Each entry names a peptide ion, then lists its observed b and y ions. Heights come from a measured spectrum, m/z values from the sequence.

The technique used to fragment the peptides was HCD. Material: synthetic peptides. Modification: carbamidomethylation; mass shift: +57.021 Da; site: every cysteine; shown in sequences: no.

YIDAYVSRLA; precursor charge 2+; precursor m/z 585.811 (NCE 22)
peak 203.139 / 53 <y2>
peak 277.155 / 437 <b2>
peak 354.706 / 8 <y6++>
peak 359.240 / 45 <y3>
peak 392.182 / 224 <b3>
peak 446.272 / 230 <y4>
peak 447.738 / 11 <y8++>
peak 463.219 / 181 <b4>
peak 484.745 / 214 <b8++>
peak 504.280 / 20 <y9++>
peak 541.287 / 115 <b9++>
peak 545.341 / 370 <y5>
peak 626.282 / 109 <b5>
peak 708.404 / 366 <y6>
peak 725.350 / 55 <b6>
peak 779.441 / 172 <y7>
peak 812.383 / 12 <b7>
peak 894.468 / 999 <y8>
peak 968.484 / 81 <b8>
peak 1007.552 / 36 <y9>
peak 1081.568 / 3 <b9>

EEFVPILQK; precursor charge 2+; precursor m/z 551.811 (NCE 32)
peak 147.113 / 124 <y1>
peak 259.092 / 169 <b2>
peak 275.171 / 84 <y2>
peak 299.700 / 70 <y5++>
peak 388.255 / 163 <y3>
peak 406.161 / 77 <b3>
peak 501.340 / 28 <y4>
peak 598.392 / 999 <y5>
peak 697.461 / 114 <y6>
peak 844.529 / 138 <y7>

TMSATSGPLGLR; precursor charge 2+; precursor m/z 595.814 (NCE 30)
peak 175.119 / 43 <y1>
peak 233.095 / 288 <b2>
peak 288.203 / 5 <y2>
peak 306.695 / 3 <y6++>
peak 320.127 / 99 <b3>
peak 345.224 / 56 <y3>
peak 391.165 / 21 <b4>
peak 400.735 / 19 <y8++>
peak 458.309 / 3 <y4>
peak 479.769 / 6 <y10++>
peak 492.212 / 9 <b5>
peak 545.290 / 4 <y11++>
peak 555.361 / 125 <y5>
peak 612.383 / 275 <y6>
peak 699.415 / 378 <y7>
peak 800.462 / 408 <y8>
peak 846.403 / 4 <b9>
peak 871.500 / 219 <y9>
peak 958.532 / 999 <y10>
peak 1089.572 / 9 <y11>

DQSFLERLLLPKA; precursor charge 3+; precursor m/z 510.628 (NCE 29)
peak 214.647 / 6 <y4++>
peak 218.150 / 21 <y2>
peak 244.093 / 284 <b2>
peak 315.203 / 280 <y3>
peak 331.125 / 33 <b3>
peak 405.782 / 35 <y7++>
peak 428.287 / 67 <y4>
peak 438.714 / 6 <b7++>
peak 470.303 / 115 <y8++>
peak 495.256 / 10 <b8++>
peak 526.845 / 183 <y9++>
peak 541.371 / 24 <y5>
peak 551.798 / 8 <b9++>
peak 600.379 / 249 <y10++>
peak 643.895 / 999 <y11++>
peak 654.455 / 8 <y6>
peak 707.924 / 8 <y12++>
peak 989.505 / 8 <b8>
peak 1052.683 / 8 <y9>
peak 1102.589 / 8 <b9>

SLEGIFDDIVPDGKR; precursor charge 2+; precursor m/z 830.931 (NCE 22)
peak 175.119 / 113 <y1>
peak 201.123 / 124 <b2>
peak 330.166 / 42 <b3>
peak 360.235 / 232 <y3>
peak 387.187 / 188 <b4>
peak 500.271 / 310 <b5>
peak 572.315 / 999 <y5>
peak 581.299 / 29 <y10++>
peak 647.340 / 77 <b6>
peak 666.351 / 380 <y12++>
peak 671.383 / 265 <y6>
peak 730.873 / 433 <y13++>
peak 762.367 / 159 <b7>
peak 784.468 / 209 <y7>
peak 877.394 / 182 <b8>
peak 899.495 / 296 <y8>
peak 990.478 / 172 <b9>
peak 1014.521 / 267 <y9>
peak 1089.546 / 328 <b10>
peak 1161.590 / 775 <y10>
peak 1301.626 / 40 <b12>
peak 1331.695 / 67 <y12>

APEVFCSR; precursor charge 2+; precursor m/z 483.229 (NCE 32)
peak 169.097 / 286 <b2>
peak 175.119 / 70 <y1>
peak 262.151 / 56 <y2>
peak 285.129 / 31 <y4++>
peak 298.140 / 198 <b3>
peak 397.208 / 34 <b4>
peak 422.182 / 214 <y3>
peak 447.711 / 862 <y7++>
peak 569.250 / 856 <y4>
peak 668.318 / 964 <y5>
peak 797.361 / 999 <y6>
peak 894.414 / 117 <y7>

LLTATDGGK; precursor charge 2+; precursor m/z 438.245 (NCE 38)
peak 147.113 / 469 <y1>
peak 204.134 / 276 <y2>
peak 227.175 / 240 <b2>
peak 261.156 / 999 <y3>
peak 376.183 / 488 <y4>
peak 477.230 / 502 <y5>
peak 548.267 / 362 <y6>
peak 649.315 / 892 <y7>
peak 762.399 / 124 <y8>

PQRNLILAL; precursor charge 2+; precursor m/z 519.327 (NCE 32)
peak 132.102 / 357 <y1>
peak 203.139 / 463 <y2>
peak 226.119 / 39 <b2>
peak 305.177 / 640 <b5++>
peak 316.223 / 72 <y3>
peak 361.719 / 688 <b6++>
peak 382.220 / 45 <b3>
peak 418.261 / 250 <b7++>
peak 453.780 / 87 <b8++>
peak 496.263 / 84 <b4>
peak 609.347 / 564 <b5>
peak 722.431 / 999 <b6>
peak 835.515 / 572 <b7>
peak 906.552 / 201 <b8>
peak 940.594 / 38 <y8>

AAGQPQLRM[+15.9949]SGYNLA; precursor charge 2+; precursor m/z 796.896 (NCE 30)
peak 143.081 / 618 <b2>
peak 200.103 / 149 <b3>
peak 203.139 / 115 <y2>
peak 317.182 / 139 <y3>
peak 328.162 / 632 <b4>
peak 633.319 / 379 <y11++>
peak 695.830 / 354 <b13++>
peak 752.372 / 269 <b14++>
peak 927.435 / 95 <y8>
peak 1056.526 / 94 <b10>
peak 1265.631 / 999 <y11>
peak 1276.610 / 157 <b12>